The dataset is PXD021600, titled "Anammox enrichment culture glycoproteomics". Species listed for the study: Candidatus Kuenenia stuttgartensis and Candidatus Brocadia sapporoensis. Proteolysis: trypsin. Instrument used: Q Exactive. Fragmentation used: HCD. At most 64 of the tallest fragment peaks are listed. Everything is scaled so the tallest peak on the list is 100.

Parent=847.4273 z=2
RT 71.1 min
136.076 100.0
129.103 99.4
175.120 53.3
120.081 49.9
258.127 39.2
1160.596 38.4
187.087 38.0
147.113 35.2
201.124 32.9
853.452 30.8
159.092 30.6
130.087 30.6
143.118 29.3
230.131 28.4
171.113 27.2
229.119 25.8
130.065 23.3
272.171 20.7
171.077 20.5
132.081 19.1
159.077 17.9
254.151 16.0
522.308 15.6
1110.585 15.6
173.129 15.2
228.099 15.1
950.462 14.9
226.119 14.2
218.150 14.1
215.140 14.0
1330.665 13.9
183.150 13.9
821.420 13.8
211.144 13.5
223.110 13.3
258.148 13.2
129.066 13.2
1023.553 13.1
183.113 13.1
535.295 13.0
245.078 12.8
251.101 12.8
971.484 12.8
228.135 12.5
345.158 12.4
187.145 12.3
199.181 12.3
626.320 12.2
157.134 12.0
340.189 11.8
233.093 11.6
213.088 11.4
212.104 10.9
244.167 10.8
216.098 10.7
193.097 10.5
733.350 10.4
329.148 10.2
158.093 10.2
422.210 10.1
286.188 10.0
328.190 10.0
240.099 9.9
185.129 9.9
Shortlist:
1. YSIGYSGIGYQTSGIK (prob. 90%)
Monoisotopic mass: 1692.8359 Da
Precursor error: +2.4 ppm
Organism: Kuenenia stuttgartiensis
Observed mass: 1692.840 Da
Peak assignments:
129.10	y1-H2O
130.09	y1-NH3
136.08	imm Y
147.11	y1
223.11	a2
228.14	internal-GIG
233.09	b2-H2O
251.10	b2
258.15	internal-SIG
853.45	y8
1023.55	y10
1110.59	y11
1330.67	y13